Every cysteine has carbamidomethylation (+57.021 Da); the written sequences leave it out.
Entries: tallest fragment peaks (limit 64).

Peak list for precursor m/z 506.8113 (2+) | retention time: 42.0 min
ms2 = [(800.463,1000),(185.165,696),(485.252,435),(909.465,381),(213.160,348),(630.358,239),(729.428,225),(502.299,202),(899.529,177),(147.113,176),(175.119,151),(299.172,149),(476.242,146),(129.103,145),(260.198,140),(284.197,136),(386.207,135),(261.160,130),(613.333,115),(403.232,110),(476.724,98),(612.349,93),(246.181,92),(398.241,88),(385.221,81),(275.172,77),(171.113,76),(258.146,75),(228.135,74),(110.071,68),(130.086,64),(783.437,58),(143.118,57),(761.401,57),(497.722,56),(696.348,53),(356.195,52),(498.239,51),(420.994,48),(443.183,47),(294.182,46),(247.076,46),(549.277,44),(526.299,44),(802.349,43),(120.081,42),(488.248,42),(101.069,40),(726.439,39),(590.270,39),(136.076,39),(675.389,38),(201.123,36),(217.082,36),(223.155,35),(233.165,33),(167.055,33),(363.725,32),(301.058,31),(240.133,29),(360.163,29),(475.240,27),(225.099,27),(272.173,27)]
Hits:
- IVAVQVQQK | 99%
Modified residues: none; Elemental formula: C45H81N13O13; Mass error: +0.4 ppm; Bonds covered: 8 of 8; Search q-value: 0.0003; Neutral mass: 1011.608 Da
Assigned peaks:
m/z 101.069: Q immonium
m/z 129.103: y1-H2O
m/z 130.086: y1-NH3
m/z 143.118: internal-VA-CO
m/z 147.113: y1
m/z 171.113: internal-VA
m/z 185.165: a2
m/z 213.160: b2
m/z 228.135: internal-VQ
m/z 258.146: y2-NH3
m/z 275.172: y2
m/z 284.197: b3
m/z 299.172: internal-AVQ
m/z 356.195: internal-QVQ
m/z 385.221: y3-H2O
m/z 386.207: y3-NH3
m/z 398.241: internal-VAVQ
m/z 403.232: y3
m/z 502.299: y4
m/z 613.333: y5-NH3
m/z 630.358: y5
m/z 729.428: y6
m/z 783.437: y7-NH3
m/z 800.463: y7
m/z 899.529: y8

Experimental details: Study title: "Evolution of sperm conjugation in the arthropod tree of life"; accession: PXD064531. Recorded for this sample: organism: Cuerna striata; material: spermatostyles (pooled from several males); extract: SDS-PAGE gel slice, in-gel tryptic digest; fraction: gel slice 3. Enzyme: trypsin. Analysis was carried out on Orbitrap Fusion Lumos.